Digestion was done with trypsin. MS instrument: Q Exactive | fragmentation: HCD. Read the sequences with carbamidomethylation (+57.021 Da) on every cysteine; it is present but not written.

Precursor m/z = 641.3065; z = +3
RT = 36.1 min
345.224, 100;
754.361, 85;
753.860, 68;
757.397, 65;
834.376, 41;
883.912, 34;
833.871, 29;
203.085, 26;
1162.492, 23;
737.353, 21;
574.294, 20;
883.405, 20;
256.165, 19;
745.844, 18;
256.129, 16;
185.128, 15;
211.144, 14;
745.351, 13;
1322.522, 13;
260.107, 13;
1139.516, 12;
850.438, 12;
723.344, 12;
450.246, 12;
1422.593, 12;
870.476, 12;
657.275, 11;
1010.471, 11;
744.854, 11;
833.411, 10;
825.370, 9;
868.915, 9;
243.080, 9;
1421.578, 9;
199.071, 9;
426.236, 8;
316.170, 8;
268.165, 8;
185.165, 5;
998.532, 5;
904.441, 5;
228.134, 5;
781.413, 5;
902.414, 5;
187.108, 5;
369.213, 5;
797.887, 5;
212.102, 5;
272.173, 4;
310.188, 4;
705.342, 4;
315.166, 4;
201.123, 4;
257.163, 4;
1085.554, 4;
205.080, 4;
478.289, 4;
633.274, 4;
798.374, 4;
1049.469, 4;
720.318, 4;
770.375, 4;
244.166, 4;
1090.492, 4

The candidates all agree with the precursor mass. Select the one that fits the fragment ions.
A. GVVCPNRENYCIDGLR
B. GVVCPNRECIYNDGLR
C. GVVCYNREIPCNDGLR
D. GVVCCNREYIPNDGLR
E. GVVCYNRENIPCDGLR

Best fit: B
Matching the b and y ions to the spectrum gives 8 for A, 11 for B, 6 for C, 6 for D and 5 for E.

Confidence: 99%
Ion assignments:
256.17,b3
345.22,y3
574.29,y5
657.28,int(PNREC)
705.34,y11(2+)
720.32,y6-NH3
737.35,y6
744.85,y12-H2O(2+)
745.35,y12-NH3(2+)
753.86,y12(2+)
754.36,y12(2+) 13C
825.37,y13-NH3(2+)
833.41,y7-NH3
833.87,y13(2+)
834.38,y13(2+) 13C
850.44,y7
883.41,y14(2+)
883.91,y14(2+) 13C
1010.47,y8
1139.52,y9